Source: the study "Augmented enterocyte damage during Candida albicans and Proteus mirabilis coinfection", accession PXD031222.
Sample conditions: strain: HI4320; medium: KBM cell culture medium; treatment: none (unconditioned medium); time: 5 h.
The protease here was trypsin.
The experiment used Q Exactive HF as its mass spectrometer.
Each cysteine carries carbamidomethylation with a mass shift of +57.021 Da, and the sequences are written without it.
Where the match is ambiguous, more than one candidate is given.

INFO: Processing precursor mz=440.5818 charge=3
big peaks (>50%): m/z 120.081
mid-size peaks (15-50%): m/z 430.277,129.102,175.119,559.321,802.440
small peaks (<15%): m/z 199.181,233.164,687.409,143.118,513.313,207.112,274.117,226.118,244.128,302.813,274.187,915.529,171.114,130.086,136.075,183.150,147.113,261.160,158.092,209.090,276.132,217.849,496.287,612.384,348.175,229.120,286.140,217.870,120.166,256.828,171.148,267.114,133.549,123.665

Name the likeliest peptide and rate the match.
GSFLIDKEGVVR
ID confidence: firm

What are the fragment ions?
175.119 y1 +R, 274.187 y2 +V, 430.277 y4 +GV, 559.321 y5 +E, 687.409 y6 +K, 802.440 y7 +D, 915.529 y8 +I, 158.092 y1-NH3, 274.117 b3-H2O, 229.120 int ID, 233.164 int FL-CO, 244.128 int DK, 261.160 int FL, 286.140 int EGV, 120.081 F immonium

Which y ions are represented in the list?
y1, y2, y4, y5, y6, y7 and y8.